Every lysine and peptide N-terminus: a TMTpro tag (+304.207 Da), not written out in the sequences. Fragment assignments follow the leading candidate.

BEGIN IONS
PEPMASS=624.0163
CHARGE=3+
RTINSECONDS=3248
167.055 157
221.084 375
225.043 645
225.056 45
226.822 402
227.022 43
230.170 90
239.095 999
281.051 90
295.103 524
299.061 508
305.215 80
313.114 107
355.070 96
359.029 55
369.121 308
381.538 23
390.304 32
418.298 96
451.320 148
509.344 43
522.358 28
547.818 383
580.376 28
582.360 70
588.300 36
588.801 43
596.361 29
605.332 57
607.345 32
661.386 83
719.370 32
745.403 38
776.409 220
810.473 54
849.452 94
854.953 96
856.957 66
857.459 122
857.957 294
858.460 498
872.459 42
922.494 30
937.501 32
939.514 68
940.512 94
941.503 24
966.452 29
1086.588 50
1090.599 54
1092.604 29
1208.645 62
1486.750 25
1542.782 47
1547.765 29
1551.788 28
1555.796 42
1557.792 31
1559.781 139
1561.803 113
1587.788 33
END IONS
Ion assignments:
y1	451.320
y2	582.360
y4	810.473
y6++	547.818
y7++	605.332
b1	418.298
b3	661.386
b4	776.409
b7++	588.300
a1	390.304
intact tag	305.215
b7++ isotope	588.801
Peptide matches:
* LQDDQRDLMK, high, 90%
Modifications: only the fixed ones
Elemental formula: C67[13C]14H138N18[15N]4O25S
Calculated mass: 1869.0275 Da
Precursor error: -0.2 ppm
Backbone bonds with an ion: 7 of 9
Protein match: Efflux transporter (nolG, Q6MIU0)
Position in protein: 769-778
Residues whose order the peaks leave open: Q2-D3, Q5-R6

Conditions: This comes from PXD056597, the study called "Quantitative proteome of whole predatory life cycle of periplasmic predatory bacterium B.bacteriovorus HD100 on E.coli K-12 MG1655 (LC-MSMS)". Sample species: Bdellovibrio bacteriovorus HD100. Experimental condition: strain: HD100 and K-12 MG1655; material: cell pellet; genotype: wild type; medium: Ca/HEPES buffer. Protease used: trypsin. Acquired on Orbitrap Fusion Lumos.